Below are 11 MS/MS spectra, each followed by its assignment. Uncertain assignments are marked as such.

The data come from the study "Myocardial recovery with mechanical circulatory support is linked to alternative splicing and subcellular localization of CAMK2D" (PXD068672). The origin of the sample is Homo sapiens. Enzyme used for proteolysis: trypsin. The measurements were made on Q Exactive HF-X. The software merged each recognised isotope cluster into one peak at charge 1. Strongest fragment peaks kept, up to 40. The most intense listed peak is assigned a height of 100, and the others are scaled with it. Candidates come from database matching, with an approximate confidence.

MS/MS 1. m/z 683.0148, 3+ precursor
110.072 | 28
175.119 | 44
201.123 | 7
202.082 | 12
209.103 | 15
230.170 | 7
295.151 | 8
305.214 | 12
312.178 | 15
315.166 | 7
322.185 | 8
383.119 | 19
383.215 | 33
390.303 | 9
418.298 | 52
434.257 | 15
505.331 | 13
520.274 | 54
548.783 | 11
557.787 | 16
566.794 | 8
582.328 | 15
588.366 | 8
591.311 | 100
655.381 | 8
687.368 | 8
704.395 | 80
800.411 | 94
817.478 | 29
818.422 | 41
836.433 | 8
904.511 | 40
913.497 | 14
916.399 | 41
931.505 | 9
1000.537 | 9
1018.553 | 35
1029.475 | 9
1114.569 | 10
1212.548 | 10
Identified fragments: 175.119 y1; 312.178 y2; 383.215 y3; 520.274 y4; 591.311 y5; 704.395 y6; 817.478 y7; 904.511 y8; 1018.553 y9; 418.298 b1; 505.331 b2; 916.399 b5; 1029.475 b6; 295.151 y2-NH3; 687.368 y6-NH3; 1000.537 y9-H2O; 588.366 b3-H3PO4; 818.422 b5-H3PO4; 931.505 b6-H3PO4; 1212.548 b8-H2O; 390.303 a1; 201.123 int(SL); 202.082 int(NS); 209.103 int(AH); 315.166 int(LNS); 322.185 int(IAH); 110.072 H immonium; 305.214 intact tag
Peptide candidates:
1) (tmtpro)-LST(ph)DDLNSLIAHAHR | very high, 98%

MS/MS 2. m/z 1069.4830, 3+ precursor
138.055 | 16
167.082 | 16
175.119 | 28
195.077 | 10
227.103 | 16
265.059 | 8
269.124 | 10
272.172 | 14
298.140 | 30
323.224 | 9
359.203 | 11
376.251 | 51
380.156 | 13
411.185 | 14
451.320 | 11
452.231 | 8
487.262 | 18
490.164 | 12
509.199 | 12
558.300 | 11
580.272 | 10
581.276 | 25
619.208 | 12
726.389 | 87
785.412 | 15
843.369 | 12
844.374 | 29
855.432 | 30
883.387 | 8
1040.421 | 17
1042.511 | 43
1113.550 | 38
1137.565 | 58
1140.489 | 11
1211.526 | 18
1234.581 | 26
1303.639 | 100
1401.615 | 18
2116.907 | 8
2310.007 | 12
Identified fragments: 175.119 y1; 272.172 y2; 359.203 y3; 487.262 y5; 558.300 y6; 726.389 y8; 855.432 y9; 1137.565 y12; 1401.615 y14; 376.251 b1; 883.387 b5; 1140.489 b7; 1211.526 b8; 1303.639 y14-H3PO4; 785.412 b5-H3PO4; 1042.511 b7-H3PO4; 1113.550 b8-H3PO4; 227.103 int(PE); 265.059 int(PS(ph)); 298.140 int(EAP); 411.185 int(PSPE); 580.272 int(PGQEPA)
Peptide candidates:
1) (tmtpro)-APS(ph)QDQEAPSPEALPS(ph)PGQEPAAGASPR | high, 90%

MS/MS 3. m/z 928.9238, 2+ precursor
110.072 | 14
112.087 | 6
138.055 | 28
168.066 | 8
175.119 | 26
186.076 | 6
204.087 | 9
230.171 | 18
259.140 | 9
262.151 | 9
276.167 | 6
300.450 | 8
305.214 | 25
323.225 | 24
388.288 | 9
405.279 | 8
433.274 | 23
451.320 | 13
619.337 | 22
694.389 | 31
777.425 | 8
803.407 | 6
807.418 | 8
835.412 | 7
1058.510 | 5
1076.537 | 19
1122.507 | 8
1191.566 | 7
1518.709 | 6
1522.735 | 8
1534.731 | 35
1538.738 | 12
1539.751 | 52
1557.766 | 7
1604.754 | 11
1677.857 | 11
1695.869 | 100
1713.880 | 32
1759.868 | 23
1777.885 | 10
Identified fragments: 175.119 y1; 276.167 y2; 694.389 y6; 433.274 b1; 619.337 b3; 835.412 b5; 259.140 y2-NH3; 777.425 y7-H3PO4; 1122.507 b8-H3PO4; 405.279 a1; 807.418 a5; 112.087 R-NH3 immonium; 305.214 intact tag
Peptide candidates:
1) (tmtpro)-QADSEM(ox)T(ph)GYVVTR | high, 95%

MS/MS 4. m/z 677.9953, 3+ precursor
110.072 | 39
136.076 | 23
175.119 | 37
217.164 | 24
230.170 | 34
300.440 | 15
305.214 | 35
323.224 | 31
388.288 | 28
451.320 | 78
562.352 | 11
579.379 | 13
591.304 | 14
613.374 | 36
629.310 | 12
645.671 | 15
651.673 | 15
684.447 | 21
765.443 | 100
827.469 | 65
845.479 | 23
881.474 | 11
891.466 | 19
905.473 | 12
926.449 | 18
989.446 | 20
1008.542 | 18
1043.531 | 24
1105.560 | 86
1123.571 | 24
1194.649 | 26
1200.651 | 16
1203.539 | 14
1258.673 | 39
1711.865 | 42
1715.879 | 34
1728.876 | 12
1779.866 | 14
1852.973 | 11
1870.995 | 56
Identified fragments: 451.320 y1; 827.469 y4; 1043.531 y6; 989.446 b5; 891.466 b5-H3PO4; 305.214 intact tag
Peptide candidates:
1) (tmtpro)-EM(ox)RAT(ph)SEDFNK(tmtpro) | high, 85%
2) (tmtpro)-EM(ox)RATS(ph)EDFNK(tmtpro) | very low, 5%

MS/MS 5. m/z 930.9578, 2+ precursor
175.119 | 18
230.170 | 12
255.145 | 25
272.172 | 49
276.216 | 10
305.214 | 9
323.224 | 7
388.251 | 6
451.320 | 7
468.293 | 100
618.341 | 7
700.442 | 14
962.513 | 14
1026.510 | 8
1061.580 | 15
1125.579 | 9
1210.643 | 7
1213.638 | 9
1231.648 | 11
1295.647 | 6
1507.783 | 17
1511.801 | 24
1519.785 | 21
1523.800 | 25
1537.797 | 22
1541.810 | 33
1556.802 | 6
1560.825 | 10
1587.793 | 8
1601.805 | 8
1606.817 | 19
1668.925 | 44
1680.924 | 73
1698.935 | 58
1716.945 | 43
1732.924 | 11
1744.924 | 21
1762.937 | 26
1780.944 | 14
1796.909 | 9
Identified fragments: 175.119 y1; 272.172 y2; 468.293 y4; 1026.510 b7; 1125.579 b8; 255.145 y2-NH3; 1210.643 y12-H3PO4; 618.341 b3-CH4SO; 962.513 b7-CH4SO; 1061.580 b8-CH4SO; 1295.647 b10-H3PO4; 305.214 intact tag
Peptide candidates:
1) (tmtpro)-M(ox)TESSGLVST(ph)PVPR | moderate, 75%
2) (tmtpro)-M(ox)TESSGLVS(ph)TPVPR | very low, 10%

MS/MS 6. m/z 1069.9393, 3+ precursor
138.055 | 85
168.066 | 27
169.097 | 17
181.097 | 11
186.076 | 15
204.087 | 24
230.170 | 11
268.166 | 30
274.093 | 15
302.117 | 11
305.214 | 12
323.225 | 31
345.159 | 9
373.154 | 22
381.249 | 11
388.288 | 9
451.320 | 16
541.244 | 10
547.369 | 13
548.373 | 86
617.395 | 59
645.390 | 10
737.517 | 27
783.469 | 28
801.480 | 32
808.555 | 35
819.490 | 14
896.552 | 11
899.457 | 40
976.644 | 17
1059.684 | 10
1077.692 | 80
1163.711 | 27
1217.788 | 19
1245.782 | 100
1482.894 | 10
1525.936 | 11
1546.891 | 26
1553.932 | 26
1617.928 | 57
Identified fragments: 451.320 y1; 548.373 y2; 899.457 y5; 737.517 b1; 808.555 b2; 976.644 b4; 1077.692 b5; 1245.782 b7; 1546.891 b10; 1617.928 b11; 617.395 y3-H3PO4; 801.480 y5-H3PO4; 1059.684 b5-H2O; 1482.894 b10-CH4SO; 1553.932 b11-CH4SO; 1217.788 a7; 169.097 int(AP); 268.166 int(PAV); 302.117 int(PM(ox)G); 373.154 int(APM(ox)G); 381.249 int(LPAV); 541.244 int(PAPM(ox)GA); 305.214 intact tag
Peptide candidates:
1) (tmtpro)-K(tmtpro)APATPAPM(ox)GAPTLPAVIPSS(ph)PK(tmtpro) | very high, 98%

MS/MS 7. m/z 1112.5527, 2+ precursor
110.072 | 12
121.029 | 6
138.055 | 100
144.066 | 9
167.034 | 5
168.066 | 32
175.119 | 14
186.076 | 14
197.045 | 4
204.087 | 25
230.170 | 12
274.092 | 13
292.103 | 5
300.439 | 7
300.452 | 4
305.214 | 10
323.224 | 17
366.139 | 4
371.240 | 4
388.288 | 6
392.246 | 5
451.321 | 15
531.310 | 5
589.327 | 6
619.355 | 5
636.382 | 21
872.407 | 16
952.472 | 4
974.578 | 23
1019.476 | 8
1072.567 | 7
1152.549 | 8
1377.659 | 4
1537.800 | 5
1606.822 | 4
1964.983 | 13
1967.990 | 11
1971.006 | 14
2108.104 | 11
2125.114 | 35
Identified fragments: 175.119 y1; 371.240 y3; 636.382 y6; 974.578 y9; 1537.800 y14; 392.246 b1; 619.355 y6-NH3; 1606.822 y15-H3PO4; 589.327 b3-H3PO4; 952.472 b6-H3PO4; 1152.549 b8-H3PO4; 1377.659 b10-H3PO4; 305.214 intact tag
Peptide candidates:
1) (tmtpro)-SQS(ph)FSEAEPQLPPAPVR | high, 95%

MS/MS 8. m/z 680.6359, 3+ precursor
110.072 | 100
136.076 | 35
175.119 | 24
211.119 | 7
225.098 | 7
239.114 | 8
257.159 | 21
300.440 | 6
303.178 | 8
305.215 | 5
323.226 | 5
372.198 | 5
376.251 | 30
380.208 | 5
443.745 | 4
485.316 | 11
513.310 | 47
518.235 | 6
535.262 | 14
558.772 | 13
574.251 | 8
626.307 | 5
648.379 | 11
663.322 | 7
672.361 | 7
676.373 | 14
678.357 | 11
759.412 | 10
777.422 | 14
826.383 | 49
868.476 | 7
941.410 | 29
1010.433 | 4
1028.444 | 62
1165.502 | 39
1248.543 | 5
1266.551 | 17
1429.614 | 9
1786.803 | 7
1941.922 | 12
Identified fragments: 175.119 y1; 303.178 y2; 376.251 b1; 513.310 b2; 257.159 b2 2+; 676.373 b3; 777.422 b4; 558.772 b7 2+; 372.198 y3-H3PO4; 535.262 y4-H3PO4; 663.322 y5-H3PO4; 826.383 y6-H3PO4; 941.410 y7-H3PO4; 1028.444 y8-H3PO4; 1165.502 y9-H3PO4; 1266.551 y10-H3PO4; 1429.614 y11-H3PO4; 759.412 b4-H2O; 380.208 b4-H2O 2+; 485.316 a2; 648.379 a3; 211.119 int(TH-CO); 225.098 int(HS); 239.114 int(TH); 110.072 H immonium; 136.076 Y immonium; 305.215 intact tag
Peptide candidates:
1) (tmtpro)-AHYTHSDYQYS(ph)QR | very high, 99%

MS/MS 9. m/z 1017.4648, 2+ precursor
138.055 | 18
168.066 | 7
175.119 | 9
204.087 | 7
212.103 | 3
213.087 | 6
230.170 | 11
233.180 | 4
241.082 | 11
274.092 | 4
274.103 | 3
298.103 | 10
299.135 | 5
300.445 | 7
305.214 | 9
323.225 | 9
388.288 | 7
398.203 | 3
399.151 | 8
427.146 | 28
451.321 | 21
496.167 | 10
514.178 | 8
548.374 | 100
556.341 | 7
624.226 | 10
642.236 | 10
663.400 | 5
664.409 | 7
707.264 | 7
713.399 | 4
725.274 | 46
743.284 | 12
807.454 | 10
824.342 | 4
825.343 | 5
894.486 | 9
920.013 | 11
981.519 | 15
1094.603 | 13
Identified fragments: 451.321 y1; 548.374 y2; 663.400 y3; 807.454 y5; 894.486 y6; 981.519 y7; 1094.603 y8; 241.082 b2-H3PO4; 298.103 b3-H3PO4; 427.146 b4-H3PO4; 514.178 b5-H3PO4; 642.236 b6-H3PO4; 743.284 b7-H3PO4; 213.087 int(DP); 274.103 int(GES); 305.214 intact tag
Peptide candidates:
1) (ac)-S(ph)EGESQTVLSSGSDPK(tmtpro) | very high, 98%

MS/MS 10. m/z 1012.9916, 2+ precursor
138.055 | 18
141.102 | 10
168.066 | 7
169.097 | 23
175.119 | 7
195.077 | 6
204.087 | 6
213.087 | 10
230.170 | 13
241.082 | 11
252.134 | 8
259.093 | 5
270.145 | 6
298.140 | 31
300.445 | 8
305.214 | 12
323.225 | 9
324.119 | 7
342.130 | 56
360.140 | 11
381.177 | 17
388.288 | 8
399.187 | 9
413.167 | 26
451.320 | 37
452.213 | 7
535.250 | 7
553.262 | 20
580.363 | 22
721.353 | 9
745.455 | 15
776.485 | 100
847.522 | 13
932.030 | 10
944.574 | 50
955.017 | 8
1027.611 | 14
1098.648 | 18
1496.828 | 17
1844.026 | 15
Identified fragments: 451.320 y1; 580.363 y2; 776.485 y4; 847.522 y5; 944.574 y6; 259.093 b2; 360.140 b3; 1027.611 y7-H3PO4; 1098.648 y8-H3PO4; 1496.828 y12-H3PO4; 241.082 b2-H2O; 342.130 b3-H2O; 413.167 b4-H2O; 141.102 int(AP-CO); 169.097 int(AP); 252.134 int(TAP-H2O); 270.145 int(TAP); 298.140 int(PAE); 399.187 int(ETAP); 305.214 intact tag
Peptide candidates:
1) (ac)-SETAPAETAT(ph)PAPVEK(tmtpro) | very high, 99%

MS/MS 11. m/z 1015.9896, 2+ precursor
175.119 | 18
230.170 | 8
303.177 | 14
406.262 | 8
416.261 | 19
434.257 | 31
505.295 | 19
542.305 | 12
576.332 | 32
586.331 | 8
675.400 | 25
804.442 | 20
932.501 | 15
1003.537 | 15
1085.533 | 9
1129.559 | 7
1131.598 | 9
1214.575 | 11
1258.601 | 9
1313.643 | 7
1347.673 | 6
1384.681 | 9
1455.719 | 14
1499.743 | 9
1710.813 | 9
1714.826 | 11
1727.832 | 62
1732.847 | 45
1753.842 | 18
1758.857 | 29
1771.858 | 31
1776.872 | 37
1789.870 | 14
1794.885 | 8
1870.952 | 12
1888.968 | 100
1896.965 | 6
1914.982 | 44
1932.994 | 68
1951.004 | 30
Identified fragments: 175.119 y1; 303.177 y3; 416.261 y4; 434.257 b1; 505.295 b2; 576.332 b3; 675.400 b4; 804.442 b5; 932.501 b6; 1003.537 b7; 1131.598 b8; 1347.673 b10; 586.331 y6-H3PO4; 1129.559 y11-H3PO4; 1258.601 y12-H3PO4; 1499.743 y15-H3PO4; 406.262 a1
Peptide candidates:
1) (tmtpro)-EAAVEQAQSETS(ph)LGAR | high, 85%
2) (tmtpro)-EAAVEQAQSET(ph)SLGAR | very low, 15%